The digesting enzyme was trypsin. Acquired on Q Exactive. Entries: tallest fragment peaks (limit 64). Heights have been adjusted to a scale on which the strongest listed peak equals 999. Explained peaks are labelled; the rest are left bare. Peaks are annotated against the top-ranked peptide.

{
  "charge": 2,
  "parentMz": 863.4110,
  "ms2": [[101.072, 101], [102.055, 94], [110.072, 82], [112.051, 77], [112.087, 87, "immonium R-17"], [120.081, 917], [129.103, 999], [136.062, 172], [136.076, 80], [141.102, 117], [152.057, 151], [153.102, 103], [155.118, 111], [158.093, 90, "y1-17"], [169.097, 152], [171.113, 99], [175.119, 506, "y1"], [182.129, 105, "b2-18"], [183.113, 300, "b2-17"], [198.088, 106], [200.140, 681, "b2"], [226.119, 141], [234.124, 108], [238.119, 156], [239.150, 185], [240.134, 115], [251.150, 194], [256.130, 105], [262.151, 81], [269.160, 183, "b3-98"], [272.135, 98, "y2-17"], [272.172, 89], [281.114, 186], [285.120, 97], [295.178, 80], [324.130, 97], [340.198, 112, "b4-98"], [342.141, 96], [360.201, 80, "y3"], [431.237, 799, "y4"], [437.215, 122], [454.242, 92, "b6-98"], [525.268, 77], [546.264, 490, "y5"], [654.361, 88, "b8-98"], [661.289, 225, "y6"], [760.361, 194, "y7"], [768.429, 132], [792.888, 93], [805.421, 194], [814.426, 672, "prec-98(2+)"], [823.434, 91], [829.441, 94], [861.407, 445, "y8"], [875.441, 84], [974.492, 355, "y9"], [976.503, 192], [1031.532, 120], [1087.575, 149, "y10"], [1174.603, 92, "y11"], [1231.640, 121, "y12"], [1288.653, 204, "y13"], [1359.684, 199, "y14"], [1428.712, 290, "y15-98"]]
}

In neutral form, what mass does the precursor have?
A neutral mass of 1724.807 Da follows from (m/z − 1.00728) × 2.

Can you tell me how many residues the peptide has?
Residue count: 17.

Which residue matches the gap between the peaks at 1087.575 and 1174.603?
The observed gap, 87.028, agrees with the residue mass of serine (S), 87.032.

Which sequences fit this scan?
1) KAS[Phospho]AGGSLLTVDDAANR (confidence 99%)

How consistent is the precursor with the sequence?
The error is -1.2 ppm, given a calculated m/z of 863.4120.